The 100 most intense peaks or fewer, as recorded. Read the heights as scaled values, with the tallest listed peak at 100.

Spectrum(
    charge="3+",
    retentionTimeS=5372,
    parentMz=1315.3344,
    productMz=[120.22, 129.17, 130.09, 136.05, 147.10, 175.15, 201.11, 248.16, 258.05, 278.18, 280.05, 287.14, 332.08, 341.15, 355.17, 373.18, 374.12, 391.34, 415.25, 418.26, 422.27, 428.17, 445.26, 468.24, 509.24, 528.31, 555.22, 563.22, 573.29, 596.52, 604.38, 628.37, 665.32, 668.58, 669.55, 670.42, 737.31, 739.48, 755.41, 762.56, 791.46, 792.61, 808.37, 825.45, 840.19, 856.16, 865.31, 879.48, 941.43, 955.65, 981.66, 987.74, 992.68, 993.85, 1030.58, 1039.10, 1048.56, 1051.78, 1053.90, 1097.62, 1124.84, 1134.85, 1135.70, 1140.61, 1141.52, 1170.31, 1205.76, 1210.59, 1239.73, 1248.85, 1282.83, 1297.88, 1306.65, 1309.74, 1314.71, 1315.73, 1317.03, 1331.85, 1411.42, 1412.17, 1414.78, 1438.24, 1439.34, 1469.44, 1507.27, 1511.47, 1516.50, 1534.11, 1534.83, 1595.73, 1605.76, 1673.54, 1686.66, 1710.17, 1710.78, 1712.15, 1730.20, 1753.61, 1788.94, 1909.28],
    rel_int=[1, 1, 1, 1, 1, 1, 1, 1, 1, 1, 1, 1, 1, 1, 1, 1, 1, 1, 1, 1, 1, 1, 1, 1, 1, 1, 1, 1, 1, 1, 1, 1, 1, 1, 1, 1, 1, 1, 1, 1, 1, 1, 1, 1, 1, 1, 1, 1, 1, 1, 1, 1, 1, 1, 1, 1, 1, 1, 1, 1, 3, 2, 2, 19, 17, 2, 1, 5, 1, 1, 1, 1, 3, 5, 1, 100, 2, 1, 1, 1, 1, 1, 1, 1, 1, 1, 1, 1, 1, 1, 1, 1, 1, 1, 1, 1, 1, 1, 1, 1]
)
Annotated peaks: 147.10 is y1 | 248.16 is y2 | 418.26 is y4 | 755.41 is y7 | 1282.83 is y12 | 1170.31 is y22++ | 1205.76 is y23++ | 1297.88 is y25++ | 1411.42 is y27++ | 1516.50 is y29++ | 1686.66 is y32++ | 1124.84 is y32+++ | 1210.59 is y35+++ | 201.11 is b2 | 373.18 is b4 | 573.29 is b6 | 670.42 is b7 | 1534.83 is b15 | 1331.85 is b26++ | 129.17 is y1-H2O | 737.31 is y7-H2O | 355.17 is b4-H2O | 468.24 is b5-H2O | 1309.74 is p-H2O+++ | 136.05 is immonium Y
Interpretation: SIDGLSPDKPLNLALAPCNSTGREPDLSVLDSSYGITK
Conf.: fairly high
Modifications: none | Error: -1.8 ppm | Protein: DENN domain-containing protein 2C (Dennd2c, Q6P9P8) | Species: Mus musculus | Observed mass: 3942.981 Da | Residues the ladder does not order: S1-I2, L5-S6, D8-K9, P10-L11, N12-L13, A14-L15, P17-D26, L27-D31, S32-Y34, G35-I36

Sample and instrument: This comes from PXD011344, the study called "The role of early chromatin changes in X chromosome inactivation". Sample source (organism): Mus musculus. Sample conditions: strain: TX1072 female embryonic stem cell line or derived clone; material: embryonic stem cell nuclear extract; extract: anti-FLAG immunoprecipitation, on-bead digest. Protein cleavage by trypsin. Run on Orbitrap Fusion, fragmented with HCD. Fragment masses are of low resolution, good to about 0.5 m/z.